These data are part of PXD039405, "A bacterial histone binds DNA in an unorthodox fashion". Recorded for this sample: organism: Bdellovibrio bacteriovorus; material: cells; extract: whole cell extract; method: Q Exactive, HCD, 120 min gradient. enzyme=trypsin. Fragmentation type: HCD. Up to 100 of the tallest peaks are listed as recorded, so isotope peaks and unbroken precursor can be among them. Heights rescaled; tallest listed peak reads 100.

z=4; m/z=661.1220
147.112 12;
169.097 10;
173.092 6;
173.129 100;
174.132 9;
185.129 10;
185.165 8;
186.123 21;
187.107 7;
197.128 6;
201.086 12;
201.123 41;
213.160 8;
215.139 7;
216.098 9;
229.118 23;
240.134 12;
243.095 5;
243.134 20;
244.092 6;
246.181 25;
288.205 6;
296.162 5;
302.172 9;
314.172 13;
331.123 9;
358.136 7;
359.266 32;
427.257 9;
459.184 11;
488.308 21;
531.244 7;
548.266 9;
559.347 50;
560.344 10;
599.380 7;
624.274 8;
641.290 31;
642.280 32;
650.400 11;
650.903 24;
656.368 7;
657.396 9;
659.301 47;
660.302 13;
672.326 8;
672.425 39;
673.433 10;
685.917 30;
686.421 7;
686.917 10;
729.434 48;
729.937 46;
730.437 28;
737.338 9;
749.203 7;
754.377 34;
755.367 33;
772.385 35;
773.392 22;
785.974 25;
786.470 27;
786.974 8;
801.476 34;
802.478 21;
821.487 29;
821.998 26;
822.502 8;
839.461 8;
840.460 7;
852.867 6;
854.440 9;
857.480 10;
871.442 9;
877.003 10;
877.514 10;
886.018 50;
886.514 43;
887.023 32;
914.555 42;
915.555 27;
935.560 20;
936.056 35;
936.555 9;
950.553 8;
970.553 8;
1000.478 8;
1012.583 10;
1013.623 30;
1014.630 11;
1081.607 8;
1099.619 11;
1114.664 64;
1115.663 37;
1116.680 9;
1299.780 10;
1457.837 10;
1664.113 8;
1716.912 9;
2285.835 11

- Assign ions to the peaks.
  147.112 is y1, 246.181 is y2, 359.266 is y3, 488.308 is y4, 559.347 is y5, 672.425 is y6, 801.476 is y7, 914.555 is y8, 1013.623 is y9, 1114.664 is y10, 1299.780 is y11, 650.400 is y11++, 685.917 is y12++, 1457.837 is y13, 729.434 is y13++, 785.974 is y14++, 821.487 is y15++, 886.018 is y16++, 935.560 is y17++, 201.123 is b2, 302.172 is b3, 531.244 is b5, 659.301 is b6, 772.385 is b7, 871.442 is b8, 1000.478 is b9, 877.003 is y16-H2O++, 641.290 is b6-H2O, 642.280 is b6-NH3, 754.377 is b7-H2O, 755.367 is b7-NH3, 854.440 is b8-NH3, 173.129 is a2, 173.092 is int EA-CO, 185.129 is int AL, 185.165 is int IV-CO, 197.128 is int LT-H2O, 201.086 is int EA, 213.160 is int IV, 215.139 is int LT, 216.098 is int TN, 229.118 is int VE, 243.134 is int LE, 244.092 is int DQ, 296.162 is int EAL-H2O, 314.172 is int EAL, 331.123 is int TND, 358.136 is int NDQ, 427.257 is int LEIA, 459.184 is int TNDQ, 174.132 is a2 isotope, 560.344 is y5 isotope, 660.302 is b6 isotope, 673.433 is y6 isotope, 686.421 is y12++ isotope, 686.917 is y12++ 2nd isotope, 729.937 is y13++ isotope, 730.437 is y13++ 2nd isotope, 773.392 is b7 isotope, 786.470 is y14++ isotope, 786.974 is y14++ 2nd isotope, 802.478 is y7 isotope, 886.514 is y16++ isotope, 887.023 is y16++ 2nd isotope, 915.555 is y8 isotope, 936.056 is y17++ isotope, 936.555 is y17++ 2nd isotope, 1014.630 is y9 isotope, 1115.663 is y10 isotope

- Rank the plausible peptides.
  SLTNDQIVEALSAK[+57.0215]TVLEIAELVK - highly likely

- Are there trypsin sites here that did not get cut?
  No site was missed.